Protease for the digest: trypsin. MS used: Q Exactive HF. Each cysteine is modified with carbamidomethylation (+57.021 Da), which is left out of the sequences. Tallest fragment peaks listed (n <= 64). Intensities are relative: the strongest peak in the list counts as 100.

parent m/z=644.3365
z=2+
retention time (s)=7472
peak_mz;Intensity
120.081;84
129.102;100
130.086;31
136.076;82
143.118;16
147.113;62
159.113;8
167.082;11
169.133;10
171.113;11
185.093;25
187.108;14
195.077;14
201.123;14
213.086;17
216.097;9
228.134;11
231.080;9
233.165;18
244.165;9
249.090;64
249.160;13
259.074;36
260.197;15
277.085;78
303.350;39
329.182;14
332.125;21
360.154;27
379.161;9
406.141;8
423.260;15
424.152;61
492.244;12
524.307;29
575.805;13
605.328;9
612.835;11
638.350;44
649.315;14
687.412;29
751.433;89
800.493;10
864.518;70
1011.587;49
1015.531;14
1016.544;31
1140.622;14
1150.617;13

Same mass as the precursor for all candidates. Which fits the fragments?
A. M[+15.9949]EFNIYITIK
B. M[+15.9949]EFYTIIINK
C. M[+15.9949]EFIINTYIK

C: M[+15.9949]EFIINTYIK.

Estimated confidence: 0.99
Fragment annotation:
imm. F 120.081
y1-H2O 129.102
y1-NH3 130.086
imm. Y 136.076
y1 147.113
b2-CH4SO 213.086
int. NT 216.097
int. IN 228.134
a2 249.090
b2-H2O 259.074
y2 260.197
b2 277.085
int. INT 329.182
b3-CH4SO 360.154
int. NTY 379.161
b3-H2O 406.141
y3 423.260
b3 424.152
int. INTY 492.244
y4 524.307
y5 638.350
y6 751.433
y7 864.518
y8 1011.587
y9 1140.622